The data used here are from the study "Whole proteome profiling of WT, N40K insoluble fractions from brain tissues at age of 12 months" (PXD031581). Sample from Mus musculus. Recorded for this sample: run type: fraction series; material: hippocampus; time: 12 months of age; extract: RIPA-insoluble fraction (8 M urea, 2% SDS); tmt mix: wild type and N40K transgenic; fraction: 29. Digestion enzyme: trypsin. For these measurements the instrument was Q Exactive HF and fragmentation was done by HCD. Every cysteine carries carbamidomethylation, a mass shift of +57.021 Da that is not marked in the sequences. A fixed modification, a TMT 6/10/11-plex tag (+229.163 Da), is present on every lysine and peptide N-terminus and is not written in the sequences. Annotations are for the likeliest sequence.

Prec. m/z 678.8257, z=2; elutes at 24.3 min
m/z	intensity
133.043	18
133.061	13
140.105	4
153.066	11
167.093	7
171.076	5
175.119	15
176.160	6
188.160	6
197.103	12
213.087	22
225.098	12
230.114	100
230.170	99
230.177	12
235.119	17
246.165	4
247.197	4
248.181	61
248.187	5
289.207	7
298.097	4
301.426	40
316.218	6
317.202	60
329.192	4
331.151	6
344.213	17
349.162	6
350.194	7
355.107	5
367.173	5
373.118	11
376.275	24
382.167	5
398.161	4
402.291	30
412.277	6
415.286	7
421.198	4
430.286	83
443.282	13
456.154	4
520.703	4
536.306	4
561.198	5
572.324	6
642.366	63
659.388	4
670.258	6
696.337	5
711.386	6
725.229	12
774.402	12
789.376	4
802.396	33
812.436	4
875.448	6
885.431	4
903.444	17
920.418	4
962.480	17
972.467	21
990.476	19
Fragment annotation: 133.061: y(1) +N, 230.114: y(2) +P, 367.173: y(3) +H, 317.202: b(1) +S, 430.286: b(2) +L, 642.366: b(4) +PD, 802.396: b(5) +C, 903.444: b(6) +T, 990.476: b(7) +S, 213.087: y(2)-NH3, 349.162: y(3)-H2O, 412.277: b(2)-H2O, 885.431: b(6)-H2O, 972.467: b(7)-H2O, 289.207: a(1), 402.291: a(2), 774.402: a(5), 875.448: a(6), 962.480: a(7), 197.103: internal SH-CO, 225.098: internal SH, 235.119: internal HP, 373.118: internal PDC, 561.198: internal PDCTS, 133.043: C(cam) immonium, 230.170: cleaved tag
Candidates:
1. SLPDCTSHPN (confidence 0.99)
Backbone bonds with an ion: 8 of 9 | Source protein: Disks large-associated protein 4 (Dlgap4, B1AZP2) | Position in protein: 732-741 | Species: Mus musculus | Measured neutral mass: 1355.637 Da | Residues whose order the peaks leave open: P3-D4